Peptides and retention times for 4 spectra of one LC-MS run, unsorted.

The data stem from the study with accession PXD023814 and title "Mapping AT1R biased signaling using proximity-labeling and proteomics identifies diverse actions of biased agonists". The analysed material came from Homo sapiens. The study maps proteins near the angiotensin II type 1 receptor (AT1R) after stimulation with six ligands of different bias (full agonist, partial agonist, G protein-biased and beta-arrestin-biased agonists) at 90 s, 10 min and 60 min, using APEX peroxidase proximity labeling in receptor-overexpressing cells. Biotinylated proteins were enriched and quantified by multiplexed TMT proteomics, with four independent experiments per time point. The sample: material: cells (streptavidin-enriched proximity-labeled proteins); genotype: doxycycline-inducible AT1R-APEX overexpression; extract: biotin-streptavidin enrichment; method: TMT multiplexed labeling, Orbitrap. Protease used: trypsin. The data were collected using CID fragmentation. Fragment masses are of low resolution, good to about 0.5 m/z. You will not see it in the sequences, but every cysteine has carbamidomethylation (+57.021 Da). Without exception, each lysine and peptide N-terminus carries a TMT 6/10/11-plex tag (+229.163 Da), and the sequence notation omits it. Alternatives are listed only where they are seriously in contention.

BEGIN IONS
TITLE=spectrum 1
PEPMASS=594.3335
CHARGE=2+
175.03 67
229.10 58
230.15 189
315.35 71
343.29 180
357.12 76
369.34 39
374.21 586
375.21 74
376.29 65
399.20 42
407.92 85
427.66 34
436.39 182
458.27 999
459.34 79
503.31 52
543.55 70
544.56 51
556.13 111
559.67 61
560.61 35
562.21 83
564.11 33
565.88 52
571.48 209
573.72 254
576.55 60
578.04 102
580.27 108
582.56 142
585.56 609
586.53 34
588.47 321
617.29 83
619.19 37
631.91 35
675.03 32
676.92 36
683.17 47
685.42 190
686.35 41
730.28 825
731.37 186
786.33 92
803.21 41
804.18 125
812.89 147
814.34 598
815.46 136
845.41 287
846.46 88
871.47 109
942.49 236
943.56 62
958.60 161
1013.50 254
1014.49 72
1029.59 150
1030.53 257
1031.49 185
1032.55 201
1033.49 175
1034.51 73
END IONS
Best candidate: LDINEGAAR (99%)
Explained peaks: 175.03 y1, 229.10 y2-NH3, 315.35 a1, 343.29 b1, 374.21 y4, 375.21 y4 13C, 458.27 b2, 459.34 b2 13C, 503.31 y5, 571.48 b3, 585.56 precursor-H2O++, 617.29 y6, 685.42 b4, 686.35 b4 13C, 730.28 y7, 731.37 y7 13C, 814.34 b5, 815.46 b5 13C, 845.41 y8, 846.46 y8 13C, 871.47 b6, 942.49 b7, 943.56 b7 13C, 1013.50 b8, 1014.49 b8 13C
Eluted at 13.9 min

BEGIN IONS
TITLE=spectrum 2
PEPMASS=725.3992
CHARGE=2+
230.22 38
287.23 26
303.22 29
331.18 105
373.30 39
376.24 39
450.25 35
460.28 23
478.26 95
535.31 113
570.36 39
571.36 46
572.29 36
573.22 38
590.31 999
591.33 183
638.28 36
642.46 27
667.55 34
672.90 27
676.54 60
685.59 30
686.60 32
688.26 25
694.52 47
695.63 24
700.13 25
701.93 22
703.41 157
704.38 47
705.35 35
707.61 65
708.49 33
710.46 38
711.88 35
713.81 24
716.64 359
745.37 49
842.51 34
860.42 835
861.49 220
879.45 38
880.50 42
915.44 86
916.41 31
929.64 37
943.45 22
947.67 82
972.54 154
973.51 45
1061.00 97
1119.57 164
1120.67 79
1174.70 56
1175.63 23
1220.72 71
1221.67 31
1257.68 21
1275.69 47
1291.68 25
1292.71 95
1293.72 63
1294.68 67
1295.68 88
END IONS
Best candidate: TFGPLDSLNTR (99%)
Explained peaks: 303.22 a1, 331.18 b1, 450.25 a2, 460.28 b2-H2O, 478.26 b2, 535.31 b3, 573.22 y5-NH3, 590.31 y5, 591.33 y5 13C, 688.26 y6-NH3, 716.64 precursor-H2O++, 745.37 b5, 842.51 b6-H2O, 860.42 b6, 861.49 b6 13C, 915.44 y8, 916.41 y8 13C, 947.67 b7, 972.54 y9, 973.51 y9 13C, 1119.57 y10, 1120.67 y10 13C, 1174.70 b9, 1175.63 b9 13C, 1257.68 b10-H2O, 1275.69 b10
Eluted at 37.8 min

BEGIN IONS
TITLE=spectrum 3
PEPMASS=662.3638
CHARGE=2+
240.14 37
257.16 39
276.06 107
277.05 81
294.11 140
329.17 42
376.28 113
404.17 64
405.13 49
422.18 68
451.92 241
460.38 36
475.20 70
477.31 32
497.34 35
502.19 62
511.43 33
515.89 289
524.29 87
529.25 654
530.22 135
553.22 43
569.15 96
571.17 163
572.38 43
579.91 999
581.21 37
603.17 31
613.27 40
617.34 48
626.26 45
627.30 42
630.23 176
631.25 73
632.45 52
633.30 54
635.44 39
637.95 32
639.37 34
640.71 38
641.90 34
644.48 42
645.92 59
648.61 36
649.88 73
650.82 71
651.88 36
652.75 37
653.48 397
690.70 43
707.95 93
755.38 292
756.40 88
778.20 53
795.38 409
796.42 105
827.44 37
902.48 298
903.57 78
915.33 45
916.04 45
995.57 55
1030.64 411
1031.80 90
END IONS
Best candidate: VSLPEFQQF (99%)
Explained peaks: 276.06 y2-H2O, 294.11 y2, 329.17 b1, 404.17 y3-H2O, 422.18 y3, 511.43 b3-H2O, 529.25 b3, 530.22 b3 13C, 569.15 y4, 653.48 precursor-H2O++, 755.38 b5, 756.40 b5 13C, 795.38 y6, 796.42 y6 13C, 902.48 b6, 903.57 b6 13C, 995.57 y8, 1030.64 b7, 1031.80 b7 13C
Eluted at 64.9 min

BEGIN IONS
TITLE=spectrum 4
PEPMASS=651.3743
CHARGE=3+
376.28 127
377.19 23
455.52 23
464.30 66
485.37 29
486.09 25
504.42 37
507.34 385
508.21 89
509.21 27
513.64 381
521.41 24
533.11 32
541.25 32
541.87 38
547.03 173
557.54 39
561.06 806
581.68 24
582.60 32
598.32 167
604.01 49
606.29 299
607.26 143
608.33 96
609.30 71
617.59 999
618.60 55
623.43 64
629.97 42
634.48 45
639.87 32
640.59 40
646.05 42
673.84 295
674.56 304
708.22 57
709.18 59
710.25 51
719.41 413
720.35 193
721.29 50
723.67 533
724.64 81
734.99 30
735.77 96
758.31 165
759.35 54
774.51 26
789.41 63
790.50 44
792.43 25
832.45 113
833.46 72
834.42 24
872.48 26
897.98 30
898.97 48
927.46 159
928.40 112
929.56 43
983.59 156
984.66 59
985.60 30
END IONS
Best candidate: PNTSEPQHLLVMK (99%)
Explained peaks: 376.28 y1, 377.19 y1 13C, 485.37 y6++, 507.34 y2, 508.21 y2 13C, 561.06 b8++, 598.32 y8++, 606.29 y3, 607.26 y3 13C, 617.59 b9++, 673.84 b10++, 719.41 y4, 720.35 y4 13C, 723.67 b11++, 758.31 b5, 759.35 b5 13C, 832.45 y5, 833.46 y5 13C, 983.59 b7, 984.66 b7 13C
Eluted at 33.9 min